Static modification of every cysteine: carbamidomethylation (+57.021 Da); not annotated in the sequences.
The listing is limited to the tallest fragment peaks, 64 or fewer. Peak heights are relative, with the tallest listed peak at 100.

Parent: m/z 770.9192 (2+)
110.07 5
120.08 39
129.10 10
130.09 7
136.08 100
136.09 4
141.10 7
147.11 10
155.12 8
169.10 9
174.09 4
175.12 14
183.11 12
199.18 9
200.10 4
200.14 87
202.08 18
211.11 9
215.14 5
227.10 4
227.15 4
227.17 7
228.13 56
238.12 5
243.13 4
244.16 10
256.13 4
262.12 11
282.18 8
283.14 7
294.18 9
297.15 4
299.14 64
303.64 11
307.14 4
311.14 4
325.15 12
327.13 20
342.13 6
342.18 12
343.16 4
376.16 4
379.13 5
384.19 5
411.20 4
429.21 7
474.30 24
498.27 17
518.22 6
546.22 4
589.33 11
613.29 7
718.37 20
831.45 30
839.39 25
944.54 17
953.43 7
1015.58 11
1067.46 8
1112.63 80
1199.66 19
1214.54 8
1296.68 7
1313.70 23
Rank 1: NLNSPALLEDSVIR (99%)
Calculated mass: 1539.8257 Da; Mass error: -1.2 ppm; Matched intensity: 53%; Backbone bonds with an ion: 10 of 13; Protein's organism: Homo sapiens; Measured neutral mass: 1539.824 Da; Stretches of unproven order: N1-L2, S11-I13
Annotation:
110.07 5 none
120.08 39 none
129.10 10 none
130.09 7 none
136.08 100 none
136.09 4 none
141.10 7 int(PA-CO)
147.11 10 none
155.12 8 none
169.10 9 int(PA)
174.09 4 int(NS-CO)
175.12 14 y1
183.11 12 none
199.18 9 int(LL-CO)
200.10 4 none
200.14 87 a2
202.08 18 int(NS)
211.11 9 b2-NH3
215.14 5 int(LE-CO)
227.10 4 none
227.15 4 none
227.17 7 int(LL)
228.13 56 b2
238.12 5 int(SPA-H2O)
243.13 4 int(LE)
244.16 10 none
256.13 4 int(SPA)
262.12 11 none
282.18 8 int(PAL)
283.14 7 none
294.18 9 none
297.15 4 none
299.14 64 none
303.64 11 none
307.14 4 none
311.14 4 none
325.15 12 b3-NH3
327.13 20 none
342.13 6 none
342.18 12 b3
343.16 4 none
376.16 4 none
379.13 5 none
384.19 5 none
411.20 4 b4-H2O
429.21 7 b4
474.30 24 y4
498.27 17 none
518.22 6 none
546.22 4 none
589.33 11 y5
613.29 7 none
718.37 20 y6
831.45 30 y7
839.39 25 none
944.54 17 y8
953.43 7 none
1015.58 11 y9
1067.46 8 none
1112.63 80 y10
1199.66 19 y11
1214.54 8 none
1296.68 7 y12-NH3
1313.70 23 y12
Probable second peptide in the scan: YYFNNPEDGFFK, 2+, precursor 770.84. Ions: y1 = 147.11, y2 = 294.18, b2 = 327.13, y4 = 498.27, y5 = 613.29, y7 = 839.39, y8 = 953.43, y10 = 1214.54

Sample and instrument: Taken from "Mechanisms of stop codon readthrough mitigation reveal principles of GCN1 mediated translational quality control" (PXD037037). The study covers Caenorhabditis elegans and Homo sapiens. Proteolytic enzyme: trypsin. Mass spectrometer Q Exactive HF, fragmentation HCD.